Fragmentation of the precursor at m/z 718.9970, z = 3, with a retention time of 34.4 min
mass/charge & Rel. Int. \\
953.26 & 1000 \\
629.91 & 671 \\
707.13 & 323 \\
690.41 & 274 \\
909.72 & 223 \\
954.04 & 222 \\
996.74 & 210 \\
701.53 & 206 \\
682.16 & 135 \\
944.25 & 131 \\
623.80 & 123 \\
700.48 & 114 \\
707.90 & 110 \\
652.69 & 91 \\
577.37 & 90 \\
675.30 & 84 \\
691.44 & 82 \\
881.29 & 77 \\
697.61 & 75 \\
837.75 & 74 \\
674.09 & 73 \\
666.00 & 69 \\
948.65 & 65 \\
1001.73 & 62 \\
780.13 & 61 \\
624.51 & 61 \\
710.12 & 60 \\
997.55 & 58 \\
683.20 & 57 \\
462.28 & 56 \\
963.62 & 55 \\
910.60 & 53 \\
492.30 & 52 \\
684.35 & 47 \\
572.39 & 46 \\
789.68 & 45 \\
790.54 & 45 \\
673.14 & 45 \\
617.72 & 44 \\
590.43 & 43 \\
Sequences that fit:
1) YSSGSDVNSHSASSVIN(deam)SDIK [fairly high, 95%]
Modifications: deamidation on N17
Chemical formula: C88H139N25O38
Mass error: -1.0 ppm
Matched intensity: 51%
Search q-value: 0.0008
Source protein: Long-chain acyl-CoA synthetase (SAMN02745229_02182, A0A1M5ZE16)
Residues: 158-178
Measured neutral mass: 2153.969 Da
Order not fixed by the main ion series: G4-D6, V7-S9, H10-A12, S13-V15, S18-D19, I20-K21
Identified fragments: {"462.28": "y4", "577.37": "y5", "629.91": "y12^2", "690.41": "y6", "691.44": "y6 isotope", "780.13": "y15^2", "909.72": "y18^2", "948.65": "b19^2", "953.26": "y19^2", "963.62": "y9", "996.74": "y20^2"}

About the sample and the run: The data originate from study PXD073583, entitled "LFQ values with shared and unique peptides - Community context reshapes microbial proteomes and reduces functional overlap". Recorded for this sample: medium: YCFA medium. The protease here was trypsin. MS2 fragmentation method: CID. Fragment masses are of low resolution, good to about 0.5 m/z.